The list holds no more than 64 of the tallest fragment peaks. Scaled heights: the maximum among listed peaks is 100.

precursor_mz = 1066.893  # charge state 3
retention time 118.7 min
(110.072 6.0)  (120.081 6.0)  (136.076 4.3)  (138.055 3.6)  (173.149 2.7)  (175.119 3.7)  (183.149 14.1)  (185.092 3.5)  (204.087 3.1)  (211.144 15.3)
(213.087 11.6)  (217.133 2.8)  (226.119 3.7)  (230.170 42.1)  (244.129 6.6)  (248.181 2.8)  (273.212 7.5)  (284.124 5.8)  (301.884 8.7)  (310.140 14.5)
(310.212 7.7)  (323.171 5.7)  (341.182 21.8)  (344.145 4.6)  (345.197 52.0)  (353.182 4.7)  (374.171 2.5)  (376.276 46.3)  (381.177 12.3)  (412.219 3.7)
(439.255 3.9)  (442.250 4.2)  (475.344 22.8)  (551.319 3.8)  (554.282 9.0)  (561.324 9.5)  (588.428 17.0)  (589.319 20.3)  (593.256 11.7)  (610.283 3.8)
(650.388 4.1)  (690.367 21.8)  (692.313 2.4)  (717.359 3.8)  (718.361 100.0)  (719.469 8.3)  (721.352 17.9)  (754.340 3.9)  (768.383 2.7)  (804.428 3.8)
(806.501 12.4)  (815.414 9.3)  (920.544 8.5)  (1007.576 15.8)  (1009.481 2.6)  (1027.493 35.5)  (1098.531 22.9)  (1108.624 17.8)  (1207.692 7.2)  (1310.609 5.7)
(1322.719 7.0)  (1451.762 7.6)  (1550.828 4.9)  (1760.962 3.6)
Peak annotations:
y1	376.276
y2	475.344
y3	588.428
y4	719.469
y5	806.501
y6	920.544
y7	1007.576
y8	1108.624
y9	1207.692
y10	1322.719
y11	1451.762
y12	1550.828
y14	1760.962
b2	213.087
b12^2	768.383
a2	185.092
internal-PDA	284.124
internal-PPD	310.140
internal-PIV	310.212
internal-VED	344.145
internal-PFE	374.171
internal-PPDA	381.177
internal-PIVE	439.255
internal-PIVED	554.282
internal-PPDAPD	593.256
imm. F	120.081
tag ion	230.170
Possible sequences:
1. DPFEPPDAPDK(+229.16)PIVEDVTSNSMLVK(+229.16) - almost certain
Modified residues: a TMT 6/10/11-plex tag on K11 and a TMT 6/10/11-plex tag on K25 | Calculated monoisotopic mass: 3197.6572 Da | Explained intensity: 41% | Bond coverage: 15 of 24 | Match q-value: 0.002 | Species: Mus musculus | Neutral mass: 3197.657 Da | Residues the ladder does not order: D1-P2, F3-K11

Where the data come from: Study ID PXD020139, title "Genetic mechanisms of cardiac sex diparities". This one is from Mus musculus. Sample conditions: material: heart; mixed conditions: sexes and strains or genotypes in one TMT set; fraction: 3. The proteins underwent trypsin digestion. Note that the data were acquired on Q Exactive HF with HCD fragmentation.